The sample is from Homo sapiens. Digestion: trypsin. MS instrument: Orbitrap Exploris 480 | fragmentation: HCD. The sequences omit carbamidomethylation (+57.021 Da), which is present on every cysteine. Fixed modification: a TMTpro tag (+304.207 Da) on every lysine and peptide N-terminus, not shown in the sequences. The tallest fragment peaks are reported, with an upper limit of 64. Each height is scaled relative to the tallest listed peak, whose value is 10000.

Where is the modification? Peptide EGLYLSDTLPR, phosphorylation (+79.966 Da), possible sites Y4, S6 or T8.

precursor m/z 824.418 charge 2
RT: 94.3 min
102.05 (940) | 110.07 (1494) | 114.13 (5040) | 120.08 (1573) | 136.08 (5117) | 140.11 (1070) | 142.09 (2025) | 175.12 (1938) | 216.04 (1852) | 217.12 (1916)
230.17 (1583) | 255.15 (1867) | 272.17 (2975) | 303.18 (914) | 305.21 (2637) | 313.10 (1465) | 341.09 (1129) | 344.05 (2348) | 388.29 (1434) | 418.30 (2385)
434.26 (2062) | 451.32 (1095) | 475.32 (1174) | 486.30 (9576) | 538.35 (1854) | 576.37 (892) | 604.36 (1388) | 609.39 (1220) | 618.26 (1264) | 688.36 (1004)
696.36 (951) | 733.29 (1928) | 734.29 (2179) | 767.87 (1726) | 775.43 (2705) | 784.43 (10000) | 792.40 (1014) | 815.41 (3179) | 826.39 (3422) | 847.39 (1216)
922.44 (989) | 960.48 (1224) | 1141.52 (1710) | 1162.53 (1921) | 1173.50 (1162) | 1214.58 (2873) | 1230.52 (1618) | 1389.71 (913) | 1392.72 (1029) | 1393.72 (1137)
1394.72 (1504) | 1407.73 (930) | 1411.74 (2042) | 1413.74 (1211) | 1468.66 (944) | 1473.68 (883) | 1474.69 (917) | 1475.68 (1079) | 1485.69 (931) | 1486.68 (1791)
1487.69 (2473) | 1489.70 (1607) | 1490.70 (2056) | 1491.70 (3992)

y6 at 688.36, b4 at 847.39 and b5 at 960.48 will fit Y4 but will not fit S6. Placement on Y4 fits y4 at 486.30, b5 at 960.48 and b7 at 1162.53; placement on T8 does not. Result: site Y4, EGLY(ph)LSDTLPR.

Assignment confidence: 99%
Ion assignments:
y1 175.12
y2 272.17
y4 486.30
y6 688.36
y10 1214.58
b1 434.26
b3 604.36
b4 847.39
b5 960.48
b7 1162.53
y2-NH3 255.15
a3 576.37
precursor-H3PO4²⁺ 775.43
precursor-H2O²⁺ 815.41
imm(E) 102.05
imm(Y) 136.08
imm(Y(ph)) 216.04
intact tag 305.21